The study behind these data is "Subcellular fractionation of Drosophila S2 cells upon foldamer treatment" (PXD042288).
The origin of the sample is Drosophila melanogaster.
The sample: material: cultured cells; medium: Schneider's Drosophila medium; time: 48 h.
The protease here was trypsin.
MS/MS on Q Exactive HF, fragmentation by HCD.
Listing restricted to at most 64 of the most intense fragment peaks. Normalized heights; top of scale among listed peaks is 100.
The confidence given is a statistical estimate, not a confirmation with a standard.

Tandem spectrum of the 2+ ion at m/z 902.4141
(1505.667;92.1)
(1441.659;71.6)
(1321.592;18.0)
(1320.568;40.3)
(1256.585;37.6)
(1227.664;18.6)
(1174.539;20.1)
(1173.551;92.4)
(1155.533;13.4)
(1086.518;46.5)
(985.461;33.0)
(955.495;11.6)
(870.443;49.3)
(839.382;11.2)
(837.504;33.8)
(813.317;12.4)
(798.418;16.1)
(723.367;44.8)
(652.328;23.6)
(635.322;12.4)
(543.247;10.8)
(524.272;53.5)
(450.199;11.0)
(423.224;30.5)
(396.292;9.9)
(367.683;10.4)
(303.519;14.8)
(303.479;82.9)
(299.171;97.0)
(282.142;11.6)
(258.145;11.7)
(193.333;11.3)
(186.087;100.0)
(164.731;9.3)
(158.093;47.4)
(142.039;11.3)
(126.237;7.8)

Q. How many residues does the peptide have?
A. It contains 16 residues.

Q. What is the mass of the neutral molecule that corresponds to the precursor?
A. Taking the proton mass 1.00728 off the m/z and then multiplying by 2 gives 1802.814 Da.

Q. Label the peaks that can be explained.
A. b_2 (186.087); b_3 (299.171); y_10 (1173.551); y_13 (1505.667); y_13-64 (1441.659); y_4 (524.272); y_7 (870.443); a_2 (158.093); y_9 (1086.518); y_6 (723.367); y_11 (1320.568); y_11-64 (1256.585); y_8 (985.461); y_3 (423.224); y_5 (652.328); y_10-18 (1155.533); y_2-18 (258.145); b_3-17 (282.142)

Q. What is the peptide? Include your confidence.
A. NAIGQM(+15.99)STDFAQTFEK
Match probability: 99%